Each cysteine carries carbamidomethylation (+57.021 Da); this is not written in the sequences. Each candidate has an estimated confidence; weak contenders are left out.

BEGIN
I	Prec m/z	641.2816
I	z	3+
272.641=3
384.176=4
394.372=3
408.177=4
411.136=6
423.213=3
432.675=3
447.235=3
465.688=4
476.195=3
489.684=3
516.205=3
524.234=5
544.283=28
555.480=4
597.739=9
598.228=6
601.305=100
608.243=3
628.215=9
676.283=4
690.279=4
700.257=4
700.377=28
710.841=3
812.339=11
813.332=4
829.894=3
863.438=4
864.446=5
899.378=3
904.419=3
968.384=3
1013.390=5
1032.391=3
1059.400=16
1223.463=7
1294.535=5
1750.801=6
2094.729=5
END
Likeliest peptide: GGCHTDALCSYVGPGQSR, highly likely, 90%
Formula: C77H120N26O28S2
Monoisotopic mass: 1920.8207 Da
Mass error: +1.2 ppm
Explained intensity: 63%
Bond coverage: 7 of 17
Species: Homo sapiens
Precursor neutral mass: 1920.823 Da
Interpreted peaks:
| m/z | ion |
|---|---|
| 272.641 | y5(2+) |
| 411.136 | int CSY |
| 423.213 | y8-H2O(2+) |
| 447.235 | y4 |
| 544.283 | y5 |
| 601.305 | y6 |
| 628.215 | b6 |
| 700.377 | y7 |
| 812.339 | b8 |
| 863.438 | y8 |
| 1059.400 | b10 |

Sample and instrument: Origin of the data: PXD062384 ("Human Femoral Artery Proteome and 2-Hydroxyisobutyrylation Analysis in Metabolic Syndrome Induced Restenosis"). Origin (species): Homo sapiens. The digest was prepared with trypsin. The mass spectrometer was timsTOF Pro. Fragment m/z values are singly charged equivalents where a charge could be assigned, and as recorded otherwise.